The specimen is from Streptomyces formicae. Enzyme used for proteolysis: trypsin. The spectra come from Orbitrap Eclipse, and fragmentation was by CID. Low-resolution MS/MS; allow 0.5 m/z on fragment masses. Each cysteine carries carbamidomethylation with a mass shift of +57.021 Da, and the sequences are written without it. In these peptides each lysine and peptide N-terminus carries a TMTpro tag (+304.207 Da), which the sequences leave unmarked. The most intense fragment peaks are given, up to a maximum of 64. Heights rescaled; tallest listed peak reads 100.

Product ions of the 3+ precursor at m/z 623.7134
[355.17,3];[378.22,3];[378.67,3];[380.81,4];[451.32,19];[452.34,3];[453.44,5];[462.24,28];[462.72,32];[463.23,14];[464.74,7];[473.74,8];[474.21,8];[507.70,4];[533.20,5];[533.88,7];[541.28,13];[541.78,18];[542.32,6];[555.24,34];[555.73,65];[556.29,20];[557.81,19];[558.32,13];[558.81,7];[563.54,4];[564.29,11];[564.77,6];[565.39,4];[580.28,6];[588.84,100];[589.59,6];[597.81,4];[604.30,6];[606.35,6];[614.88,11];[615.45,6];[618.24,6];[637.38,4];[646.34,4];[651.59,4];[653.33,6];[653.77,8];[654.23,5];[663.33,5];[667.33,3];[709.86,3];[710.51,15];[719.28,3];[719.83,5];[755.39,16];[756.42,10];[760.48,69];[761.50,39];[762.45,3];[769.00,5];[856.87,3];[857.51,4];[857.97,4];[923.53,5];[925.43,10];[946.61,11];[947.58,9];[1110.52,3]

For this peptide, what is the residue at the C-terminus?
K = lysine.

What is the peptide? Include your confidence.
VVDHPAWPVLK (99%)

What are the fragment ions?
451.32  y1 +K
564.29  y2 +L
760.48  y4 +PV
946.61  y5 +W
473.74  y5 2+
557.81  y7 2+ +PA
755.39  b4
378.22  b4 2+
923.53  b6 +PA
462.72  b6 2+
555.73  b7 2+ +W
653.33  b9 2+ +PV
709.86  b10 2+ +L
452.34  y1 isotope
756.42  b4 isotope
761.50  y4 isotope

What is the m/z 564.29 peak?
m/z 564.29, ion y2, the last 2 residues (LK), charge 1+.

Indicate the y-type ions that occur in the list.
y1, y2, y4, y5 and y7.